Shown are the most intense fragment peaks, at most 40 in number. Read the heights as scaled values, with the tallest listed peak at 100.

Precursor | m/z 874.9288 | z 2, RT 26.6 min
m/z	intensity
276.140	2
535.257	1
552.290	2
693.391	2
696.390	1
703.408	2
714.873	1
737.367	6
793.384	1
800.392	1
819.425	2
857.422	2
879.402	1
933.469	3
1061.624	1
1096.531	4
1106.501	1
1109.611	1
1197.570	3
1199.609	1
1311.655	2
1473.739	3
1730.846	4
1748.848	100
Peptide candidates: {"FQYLTYDDIDATKR": "90%"}
Formula: C79H117N19O26; Matched intensity: 84%; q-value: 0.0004; Precursor neutral mass: 1747.843 Da
Fragment assignments: y6 (703.41) | y8 (933.47) | y9 (1096.53) | y10 (1197.57) | y12 (1473.74) | y12^2 (737.37) | b4 (552.29) | b4-NH3 (535.26) | parent (1748.85)

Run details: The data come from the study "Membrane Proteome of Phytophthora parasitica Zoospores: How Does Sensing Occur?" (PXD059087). The origin of the sample is Phytophthora nicotianae. Sample conditions: material: zoospore flagella membrane fraction; time: zoospore stage; medium: V8 liquid medium, then 2% water agar for 7 days, zoospores released in water; extract: membrane-enriched (Mem-PER), SDS-PAGE gel band in-gel tryptic digest. The protease used was trypsin. The data come from timsTOF Pro.